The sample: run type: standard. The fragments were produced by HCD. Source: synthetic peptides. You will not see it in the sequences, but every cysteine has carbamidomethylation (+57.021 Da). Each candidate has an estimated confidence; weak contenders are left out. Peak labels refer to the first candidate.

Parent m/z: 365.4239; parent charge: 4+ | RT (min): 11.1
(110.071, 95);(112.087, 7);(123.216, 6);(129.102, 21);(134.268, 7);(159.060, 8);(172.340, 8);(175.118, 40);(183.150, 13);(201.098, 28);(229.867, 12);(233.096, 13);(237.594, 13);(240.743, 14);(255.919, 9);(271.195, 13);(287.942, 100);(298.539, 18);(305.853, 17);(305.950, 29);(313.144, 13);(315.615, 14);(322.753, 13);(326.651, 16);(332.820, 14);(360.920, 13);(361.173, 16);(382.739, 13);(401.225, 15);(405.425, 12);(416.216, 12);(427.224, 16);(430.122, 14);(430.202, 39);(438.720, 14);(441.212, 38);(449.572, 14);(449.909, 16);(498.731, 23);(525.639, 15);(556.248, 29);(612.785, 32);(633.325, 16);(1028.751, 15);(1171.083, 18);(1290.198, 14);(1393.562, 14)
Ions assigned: imm(H) (110.071) | imm(R-NH3) (112.087) | y1 (175.118) | y8+++ (332.820) | precursor-H2O++++ (360.920) | precursor-NH3++++ (361.173) | y7++ (430.202) | y11+++ (441.212) | y8++ (498.731) | y9++ (556.248) | y10++ (612.785)
Peptide: HPLDHSCRHGSR (0.99)
Precursor mass error: -2.0 ppm; Share of listed intensity explained: 37%; Bond coverage: 6 of 11